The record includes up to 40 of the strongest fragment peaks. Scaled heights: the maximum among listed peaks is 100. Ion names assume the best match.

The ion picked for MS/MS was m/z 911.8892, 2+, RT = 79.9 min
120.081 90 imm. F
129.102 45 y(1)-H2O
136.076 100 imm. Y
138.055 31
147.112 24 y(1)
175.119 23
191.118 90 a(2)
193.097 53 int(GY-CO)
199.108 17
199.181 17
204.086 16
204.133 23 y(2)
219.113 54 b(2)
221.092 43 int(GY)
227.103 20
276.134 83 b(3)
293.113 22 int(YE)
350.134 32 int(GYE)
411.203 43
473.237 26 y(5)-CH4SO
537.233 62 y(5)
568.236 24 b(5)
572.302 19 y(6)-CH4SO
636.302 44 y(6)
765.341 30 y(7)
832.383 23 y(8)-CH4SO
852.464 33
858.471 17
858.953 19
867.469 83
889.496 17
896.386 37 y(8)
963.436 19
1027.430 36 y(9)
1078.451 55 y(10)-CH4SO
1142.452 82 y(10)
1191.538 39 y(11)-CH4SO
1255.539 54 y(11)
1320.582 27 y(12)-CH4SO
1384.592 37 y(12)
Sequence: AFGYEIDMMEVGM(ox)EGK (99%)
PTMs: oxidation on M13
Formula: C78H119N17O27S3
Error: +0.8 ppm
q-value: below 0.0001
Precursor neutral mass: 1821.764 Da
Residues the ladder does not order: A1-F2, G12-E14

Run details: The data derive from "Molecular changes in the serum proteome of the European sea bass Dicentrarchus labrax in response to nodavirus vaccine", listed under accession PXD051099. The biological source of the sample is Dicentrarchus labrax. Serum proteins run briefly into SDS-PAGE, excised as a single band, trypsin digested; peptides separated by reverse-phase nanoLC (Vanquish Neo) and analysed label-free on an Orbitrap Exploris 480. Experimental condition: material: blood serum. The digestion used trypsin. Acquisition instrument: Orbitrap Exploris 480.